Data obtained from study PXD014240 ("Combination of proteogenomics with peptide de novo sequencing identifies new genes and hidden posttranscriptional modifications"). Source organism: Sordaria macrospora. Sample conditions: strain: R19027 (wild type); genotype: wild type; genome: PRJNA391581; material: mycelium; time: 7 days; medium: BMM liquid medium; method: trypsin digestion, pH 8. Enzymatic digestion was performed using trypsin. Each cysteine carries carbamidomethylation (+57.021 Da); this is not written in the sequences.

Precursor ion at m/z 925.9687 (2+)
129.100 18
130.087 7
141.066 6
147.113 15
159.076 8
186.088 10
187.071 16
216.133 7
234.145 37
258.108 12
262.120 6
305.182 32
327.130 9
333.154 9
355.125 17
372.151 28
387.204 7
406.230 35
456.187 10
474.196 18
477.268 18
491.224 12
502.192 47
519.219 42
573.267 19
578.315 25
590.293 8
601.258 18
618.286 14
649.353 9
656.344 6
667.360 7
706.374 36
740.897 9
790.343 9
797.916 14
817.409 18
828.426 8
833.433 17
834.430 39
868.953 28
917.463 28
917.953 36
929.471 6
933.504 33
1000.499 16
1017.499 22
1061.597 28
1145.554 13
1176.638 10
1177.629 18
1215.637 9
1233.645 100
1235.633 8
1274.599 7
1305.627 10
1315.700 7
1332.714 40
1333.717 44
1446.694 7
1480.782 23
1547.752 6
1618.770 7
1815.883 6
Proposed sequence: NAAN[Deamidated]FVGDKVQGATATASK
Chance of being right: 0.55
Not ruled out: N[Deamidated]AANFVGDKVQGATATASK (prob. 0.25)
Peak labels, assuming the first:
y1 +K	147.113
y2 +S	234.145
y3 +A	305.182
y4 +T	406.230
y5 +A	477.268
y6 +T	578.315
y7 +A	649.353
y8 +G	706.374
y9 +Q	834.430
y10 +V	933.504
y11 +K	1061.597
y13 +GD	1233.645
y14 +V	1332.714
y17 2+ +AN[Deamidated]F	833.433
y18 2+ +A	868.953
b2 +NA	186.088
b4 +AN[Deamidated]	372.151
b5 +F	519.219
b6 +V	618.286
b8 +GD	790.343
b10 +KV	1017.499
b11 +Q	1145.554
y1-NH3	130.087
y2-H2O	216.133
y9-NH3	817.409
y13-H2O	1215.637
b4-NH3	355.125
b5-NH3	502.192
b6-NH3	601.258
a5	491.224
a6	590.293
internal AS-H2O	141.066
internal AS	159.076
internal AN[Deamidated]	187.071
internal AAN[Deamidated]	258.108
y14 isotope	1333.717